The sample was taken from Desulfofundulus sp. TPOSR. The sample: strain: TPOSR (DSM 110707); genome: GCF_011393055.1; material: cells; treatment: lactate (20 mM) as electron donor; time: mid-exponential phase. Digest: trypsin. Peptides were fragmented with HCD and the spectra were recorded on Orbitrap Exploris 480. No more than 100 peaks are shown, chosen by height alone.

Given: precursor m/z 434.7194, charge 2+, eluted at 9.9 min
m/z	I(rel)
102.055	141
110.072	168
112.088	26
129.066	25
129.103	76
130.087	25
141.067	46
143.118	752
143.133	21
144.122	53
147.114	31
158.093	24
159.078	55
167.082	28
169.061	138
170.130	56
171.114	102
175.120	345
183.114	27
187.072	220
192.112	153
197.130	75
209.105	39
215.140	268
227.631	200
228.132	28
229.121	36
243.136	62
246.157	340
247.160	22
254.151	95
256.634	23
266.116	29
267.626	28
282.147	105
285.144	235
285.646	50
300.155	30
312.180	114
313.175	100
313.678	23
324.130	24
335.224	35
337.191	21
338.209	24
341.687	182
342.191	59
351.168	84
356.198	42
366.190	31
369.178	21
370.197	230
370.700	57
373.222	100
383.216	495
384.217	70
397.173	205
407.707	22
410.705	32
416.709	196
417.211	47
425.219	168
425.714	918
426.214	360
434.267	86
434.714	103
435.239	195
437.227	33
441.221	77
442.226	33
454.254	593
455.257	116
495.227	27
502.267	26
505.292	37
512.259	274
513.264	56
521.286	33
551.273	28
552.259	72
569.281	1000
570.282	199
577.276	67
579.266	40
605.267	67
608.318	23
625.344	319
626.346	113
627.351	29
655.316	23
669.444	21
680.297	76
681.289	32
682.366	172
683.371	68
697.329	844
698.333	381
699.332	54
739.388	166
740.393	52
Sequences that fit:
  EGLDAHAR: firm
Precursor error: +5.0 ppm | Backbone bonds with an ion: 7 of 7 | Cleavage: one end was not made by the enzyme
Fragment matches: y5 at 569.281 | prec-18^2 at 425.714 | int GL-28 at 143.118 | y4 at 454.254 | y3 at 383.216 | prec-18^2 iso1 at 426.214 | y1 at 175.120 | y2 at 246.157 | y5^2 at 285.144 | y7^2 at 370.197 | b2 at 187.072 | b4-18 at 397.173 | y4^2 at 227.631 | y5 iso1 at 570.282 | y6^2 at 341.687 | y6 at 682.366 | immonium H at 110.072 | y7 at 739.388 | a1 at 102.055 | b2-18 at 169.061 | y4 iso1 at 455.257 | b3-18 at 282.147 | int GL at 171.114 | y5-17 at 552.259 | y3 iso1 at 384.217 | y6 iso1 at 683.371 | b6-18 at 605.267 | y6^2 iso1 at 342.191 | y7^2 iso1 at 370.700 | a2 at 159.078 | int GL-28 iso1 at 144.122 | y7 iso1 at 740.393 | y5^2 iso1 at 285.646 | int AH at 209.105 | int LD at 229.121 | y4-17 at 437.227 | y3-17 at 366.190 | b3 at 300.155 | y4^2 iso1 at 228.132 | y5-18 at 551.273 | immonium R-17 at 112.088 | int DAH at 324.130 | y1-17 at 158.093 | y2 iso1 at 247.160